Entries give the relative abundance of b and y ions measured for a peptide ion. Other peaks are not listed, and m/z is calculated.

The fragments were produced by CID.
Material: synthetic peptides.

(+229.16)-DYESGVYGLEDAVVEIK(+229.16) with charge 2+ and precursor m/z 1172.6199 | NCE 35
345.197	6	b1
376.276	45	y1
489.360	31	y2
508.260	14	b2
618.402	51	y3
637.303	39	b3
651.379	4	y10(2+)
717.471	49	y4
724.335	14	b4
781.357	67	b5
782.445	14	y12(2+)
810.956	6	y13(2+)
816.539	31	y5
880.425	82	b6
887.576	100	y6
918.993	10	y15(2+)
1000.525	18	y16(2+)
1002.603	37	y7
1043.488	80	b7
1100.510	45	b8
1131.646	75	y8
1213.594	31	b9
1244.730	12	y9
1301.751	55	y10
1342.636	18	b10
1457.663	100	b11
1464.815	57	y11
1528.700	31	b12
1563.883	10	y12
1620.905	8	y13
1627.769	35	b13
1707.937	39	y14
1726.837	20	b14
1836.979	6	y15
1855.880	20	b15
1968.964	27	b16
2000.043	4	y16

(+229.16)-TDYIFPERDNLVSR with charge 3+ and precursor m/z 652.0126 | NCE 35
262.151	1	y2
331.218	4	b1
361.219	2	y3
430.241	23	y7(2+)
446.245	45	b2
474.303	2	y4
543.289	9	y9(2+)
588.346	48	y5
609.308	24	b3
616.823	29	y10(2+)
626.332	21	b8(2+)
673.365	4	y11(2+)
683.846	89	b9(2+)
703.373	10	y6
722.392	29	b4
740.867	6	b10(2+)
754.896	100	y12(2+)
797.409	17	b11(2+)
812.410	8	y13(2+)
846.943	31	b12(2+)
859.474	2	y7
869.461	17	b5
890.459	14	b13(2+)
1095.556	6	b7

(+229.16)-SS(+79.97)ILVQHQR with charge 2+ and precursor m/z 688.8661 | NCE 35
303.178	11	y2
317.202	23	b1
334.185	1	y5(2+)
390.727	2	y6(2+)
440.236	37	y3
447.269	2	y7(2+)
484.201	20	b2
530.769	4	y8(2+)
537.781	5	b7(2+)
568.295	91	y4
597.285	12	b3
601.810	17	b8(2+)
667.363	80	y5
710.369	37	b4
780.448	77	y6
809.437	69	b5
893.532	100	y7
937.496	29	b6
1060.530	6	y8
1074.555	14	b7
1202.613	14	b8

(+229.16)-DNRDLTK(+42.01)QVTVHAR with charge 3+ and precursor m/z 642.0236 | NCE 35
246.156	3	y2
308.174	3	b3(2+)
341.703	1	y6(2+)
345.197	25	b1
365.688	24	b4(2+)
383.215	6	y3
405.733	2	y7(2+)
422.230	5	b5(2+)
459.240	3	b2
472.754	4	b6(2+)
482.283	8	y4
490.785	2	y8(2+)
541.309	5	y9(2+)
557.806	11	b7(2+)
583.331	31	y5
597.851	4	y10(2+)
615.341	29	b3
621.836	54	b8(2+)
671.370	21	b9(2+)
682.399	21	y6
721.894	26	b10(2+)
730.368	5	b4
733.415	4	y12(2+)
771.428	21	b11(2+)
790.437	100	y13(2+)
810.458	19	y7
839.957	27	b12(2+)
843.452	7	b5
875.476	26	b13(2+)
944.500	5	b6
980.564	5	y8
1081.611	3	y9
1114.605	1	b7
1194.695	7	y10
1242.664	1	b8
1309.722	1	y11
1341.732	1	b9
1541.849	2	b11

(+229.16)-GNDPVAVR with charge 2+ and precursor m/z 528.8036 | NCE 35
175.119	4	y1
401.235	2	b2
444.293	2	y4
516.262	100	b3
541.346	95	y5
613.314	2	b4
656.373	1	y6
712.383	4	b5
783.420	7	b6
882.488	5	b7

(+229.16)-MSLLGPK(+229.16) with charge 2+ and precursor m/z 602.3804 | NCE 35
361.211	27	b1
376.276	26	y1
448.243	37	b2
473.328	55	y2
530.350	100	y3
561.327	66	b3
643.434	57	y4
674.411	77	b4
731.432	44	b5
756.518	21	y5
828.485	2	b6
843.550	49	y6

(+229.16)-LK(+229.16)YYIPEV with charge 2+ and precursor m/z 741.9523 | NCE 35
343.254	5	b1
344.182	31	y3
457.266	7	y4
513.823	68	b4(2+)
570.365	100	b5(2+)
570.829	83	y7(2+)
618.891	6	b6(2+)
620.329	1	y5
683.413	65	b7(2+)
700.512	4	b2
863.576	3	b3
1026.639	15	b4
1139.723	76	b5
1140.650	47	y7

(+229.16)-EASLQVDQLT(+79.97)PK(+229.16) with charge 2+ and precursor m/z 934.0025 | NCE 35
359.213	4	b1
376.276	11	y1
430.250	4	b2
473.328	100	y2
517.282	4	b3
630.366	5	b4
654.343	3	y3
758.425	12	b5
767.427	2	y4
857.493	11	b6
895.485	3	y5
972.520	35	b7
1010.512	4	y6
1100.578	7	b8
1109.581	2	y7
1213.663	9	b9
1394.677	1	b10
1437.755	2	y10
1508.792	1	y11

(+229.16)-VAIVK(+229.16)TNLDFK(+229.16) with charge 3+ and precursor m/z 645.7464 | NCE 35
329.239	11	b1
376.276	8	y1
400.276	10	b2
485.347	15	b5(2+)
513.360	12	b3
523.344	62	y2
535.871	8	b6(2+)
592.892	20	b7(2+)
612.428	8	b4
638.371	6	y3
649.434	1	b8(2+)
662.405	8	y7(2+)
706.948	100	b9(2+)
711.940	12	y8(2+)
751.455	7	y4
768.482	8	y9(2+)
780.482	8	b10(2+)
804.000	52	y10(2+)
865.498	6	y5
966.546	8	y6
969.686	2	b5
1184.777	1	b7
1412.888	2	b9

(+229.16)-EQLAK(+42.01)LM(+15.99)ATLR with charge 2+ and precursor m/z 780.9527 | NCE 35
288.203	12	y2
359.213	66	b1
360.707	6	y6(2+)
389.251	17	y3
421.253	21	b5(2+)
445.760	2	y7(2+)
460.288	26	y4
477.795	17	b6(2+)
487.271	73	b2
551.312	18	b7(2+)
586.831	2	b8(2+)
600.355	79	b3
601.850	18	y10(2+)
607.323	26	y5
637.355	11	b9(2+)
671.393	81	b4
693.897	3	b10(2+)
720.407	49	y6
841.498	100	b5
890.513	36	y7
954.582	85	b6
961.550	74	y8
1074.634	41	y9
1101.618	21	b7
1172.655	15	b8
1202.693	65	y10
1273.702	11	b9
1386.786	7	b10

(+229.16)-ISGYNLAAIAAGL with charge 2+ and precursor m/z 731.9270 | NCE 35
331.198	33	y4
444.282	13	y5
515.319	7	y6
877.498	7	b6
948.535	20	b7
1019.572	60	b8
1132.656	100	b9
1203.693	13	b10